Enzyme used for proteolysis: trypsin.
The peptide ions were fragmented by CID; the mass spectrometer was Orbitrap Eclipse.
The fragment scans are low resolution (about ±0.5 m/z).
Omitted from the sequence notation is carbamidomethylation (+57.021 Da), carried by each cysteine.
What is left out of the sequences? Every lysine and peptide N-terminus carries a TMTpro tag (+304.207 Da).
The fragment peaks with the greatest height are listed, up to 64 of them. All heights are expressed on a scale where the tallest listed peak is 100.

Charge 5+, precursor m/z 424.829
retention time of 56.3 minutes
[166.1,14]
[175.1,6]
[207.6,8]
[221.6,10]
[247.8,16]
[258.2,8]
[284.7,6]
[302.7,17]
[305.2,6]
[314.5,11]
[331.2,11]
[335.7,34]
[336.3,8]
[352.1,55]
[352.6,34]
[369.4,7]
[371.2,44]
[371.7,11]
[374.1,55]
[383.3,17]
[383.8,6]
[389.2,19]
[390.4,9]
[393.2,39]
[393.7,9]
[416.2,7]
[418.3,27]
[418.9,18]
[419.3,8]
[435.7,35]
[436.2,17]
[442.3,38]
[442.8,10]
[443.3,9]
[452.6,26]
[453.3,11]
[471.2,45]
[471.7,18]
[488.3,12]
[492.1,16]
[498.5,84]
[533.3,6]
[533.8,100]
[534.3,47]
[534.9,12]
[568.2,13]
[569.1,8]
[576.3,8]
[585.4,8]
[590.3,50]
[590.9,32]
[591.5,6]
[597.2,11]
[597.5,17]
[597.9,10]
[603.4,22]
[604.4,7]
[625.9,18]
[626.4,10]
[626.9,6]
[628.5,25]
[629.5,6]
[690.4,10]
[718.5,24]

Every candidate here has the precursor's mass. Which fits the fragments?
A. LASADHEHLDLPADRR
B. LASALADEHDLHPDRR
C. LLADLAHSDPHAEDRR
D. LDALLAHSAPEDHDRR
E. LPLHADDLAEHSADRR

LPLHADDLAEHSADRR, candidate E.

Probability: 99%
What each peak is: 175.1 -> y1; 302.7 -> y5^2+; 331.2 -> y2; 352.6 -> y9^3+; 371.2 -> y6^2+; 383.3 -> b4^2+; 418.3 -> b1; 418.9 -> b5^2+; 471.2 -> y8^2+; 498.5 -> y13^3+; 533.8 -> b7^2+; 576.3 -> y10-H2O^2+; 585.4 -> y10^2+; 590.3 -> b8^2+; 625.9 -> b9^2+; 628.5 -> b3; 629.5 -> b3 iso1; 690.4 -> b10^2+